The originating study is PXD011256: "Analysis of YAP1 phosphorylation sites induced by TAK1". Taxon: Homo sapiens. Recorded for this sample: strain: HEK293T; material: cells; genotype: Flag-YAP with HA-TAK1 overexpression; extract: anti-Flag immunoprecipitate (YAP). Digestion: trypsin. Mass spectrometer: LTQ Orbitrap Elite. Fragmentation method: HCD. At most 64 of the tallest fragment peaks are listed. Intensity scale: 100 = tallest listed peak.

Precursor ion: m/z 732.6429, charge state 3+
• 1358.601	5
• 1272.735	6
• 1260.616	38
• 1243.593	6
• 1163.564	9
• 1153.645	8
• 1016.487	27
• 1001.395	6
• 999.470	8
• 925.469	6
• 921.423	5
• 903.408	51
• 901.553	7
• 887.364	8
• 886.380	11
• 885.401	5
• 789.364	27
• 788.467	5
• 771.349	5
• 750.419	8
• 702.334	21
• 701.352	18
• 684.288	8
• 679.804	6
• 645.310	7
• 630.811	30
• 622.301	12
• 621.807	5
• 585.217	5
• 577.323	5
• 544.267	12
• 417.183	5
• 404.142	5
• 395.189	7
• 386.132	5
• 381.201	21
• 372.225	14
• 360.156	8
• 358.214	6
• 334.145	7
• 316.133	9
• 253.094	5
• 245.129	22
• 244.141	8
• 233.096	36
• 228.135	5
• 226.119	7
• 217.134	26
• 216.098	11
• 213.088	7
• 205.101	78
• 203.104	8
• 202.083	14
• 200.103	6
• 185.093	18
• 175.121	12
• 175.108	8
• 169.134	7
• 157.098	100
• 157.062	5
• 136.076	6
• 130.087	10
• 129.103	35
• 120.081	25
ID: TMTTNSSDPFLNSGTYHS[+79.9663]R
Certainty: moderate
Measured neutral mass: 2194.907 Da
Explained peaks: 120.081 is Imm-F, 136.076 is Imm-Y, 175.108 is internal-TT-CO, 175.121 is y1, 185.093 is internal-DP-CO, 202.083 is internal-NS, 203.104 is internal-TT, 205.101 is a2, 213.088 is internal-DP, 216.098 is internal-TN, 217.134 is internal-PF-CO, 228.135 is internal-LN, 233.096 is b2, 244.141 is y2-H3PO4, 245.129 is internal-PF, 316.133 is b3-H2O, 334.145 is b3, 358.214 is internal-PFL, 360.156 is internal-DPF, 381.201 is y3-H3PO4, 395.189 is y7-H3PO4 2+, 404.142 is internal-NSSD, 417.183 is b4-H2O, 544.267 is y4-H3PO4, 630.811 is y11-H3PO4 2+, 645.310 is y5-H3PO4, 679.804 is y11 2+, 702.334 is y6-H3PO4, 789.364 is y7-H3PO4, 887.364 is y7, 903.408 is y8-H3PO4, 1001.395 is y8, 1016.487 is y9-H3PO4, 1163.564 is y10-H3PO4, 1260.616 is y11-H3PO4, 1358.601 is y11